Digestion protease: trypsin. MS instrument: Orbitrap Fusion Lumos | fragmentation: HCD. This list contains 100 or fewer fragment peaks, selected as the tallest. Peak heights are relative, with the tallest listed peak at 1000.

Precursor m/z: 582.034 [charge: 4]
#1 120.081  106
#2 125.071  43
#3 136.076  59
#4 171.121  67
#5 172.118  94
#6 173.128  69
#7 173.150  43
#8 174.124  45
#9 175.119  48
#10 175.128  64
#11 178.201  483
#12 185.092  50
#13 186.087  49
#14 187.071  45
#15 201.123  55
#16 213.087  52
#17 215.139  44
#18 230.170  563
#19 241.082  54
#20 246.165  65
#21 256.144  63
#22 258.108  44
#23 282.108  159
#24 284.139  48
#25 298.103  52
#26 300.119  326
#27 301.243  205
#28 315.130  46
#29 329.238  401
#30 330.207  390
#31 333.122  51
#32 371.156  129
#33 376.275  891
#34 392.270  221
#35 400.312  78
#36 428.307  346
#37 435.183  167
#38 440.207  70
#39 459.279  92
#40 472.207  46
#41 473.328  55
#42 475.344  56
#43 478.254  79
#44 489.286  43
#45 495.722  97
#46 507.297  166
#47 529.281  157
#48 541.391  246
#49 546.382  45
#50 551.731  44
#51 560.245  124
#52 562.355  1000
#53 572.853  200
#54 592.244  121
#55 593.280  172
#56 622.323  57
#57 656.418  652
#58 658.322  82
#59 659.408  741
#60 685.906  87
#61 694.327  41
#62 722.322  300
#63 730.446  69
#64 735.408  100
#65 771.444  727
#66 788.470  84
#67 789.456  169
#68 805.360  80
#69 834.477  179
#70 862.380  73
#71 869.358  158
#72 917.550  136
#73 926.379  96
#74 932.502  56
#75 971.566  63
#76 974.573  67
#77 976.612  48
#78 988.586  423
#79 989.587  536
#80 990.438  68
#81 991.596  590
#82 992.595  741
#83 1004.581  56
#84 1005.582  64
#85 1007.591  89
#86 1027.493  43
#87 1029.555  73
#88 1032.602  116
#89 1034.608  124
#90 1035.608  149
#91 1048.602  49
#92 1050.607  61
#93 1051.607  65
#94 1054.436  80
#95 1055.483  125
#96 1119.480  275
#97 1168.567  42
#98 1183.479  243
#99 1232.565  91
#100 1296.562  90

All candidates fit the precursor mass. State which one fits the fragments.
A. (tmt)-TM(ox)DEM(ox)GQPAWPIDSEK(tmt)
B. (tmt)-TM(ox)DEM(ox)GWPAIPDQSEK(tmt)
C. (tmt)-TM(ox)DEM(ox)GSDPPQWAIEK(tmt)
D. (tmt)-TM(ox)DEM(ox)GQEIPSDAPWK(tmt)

Select D ((tmt)-TM(ox)DEM(ox)GQEIPSDAPWK(tmt)). Matching the b and y ions to the spectrum gives 7 for A, 7 for B, 6 for C and 15 for D.

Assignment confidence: 0.99
Matched peaks: 230.170: intact tag, 282.108: internal-PSD-H2O, 300.119: internal-PSD, 315.130: internal-GQE, 330.207: y(3)++, 333.122: internal-M(ox)GQ, 371.156: internal-PSDA, 376.275: y(1), 478.254: b(2), 529.281: b(3)-CH4SO, 562.355: y(2), 593.280: b(3), 658.322: b(4)-CH4SO, 659.408: y(3), 694.327: a(4), 722.322: b(4), 730.446: y(4), 805.360: b(5)-CH4SO, 862.380: b(6)-CH4SO, 869.358: b(5), 926.379: b(6), 932.502: y(6), 990.438: b(7)-CH4SO, 1029.555: y(7), 1054.436: b(7), 1119.480: b(8)-CH4SO, 1183.479: b(8), 1232.565: b(9)-CH4SO, 1296.562: b(9)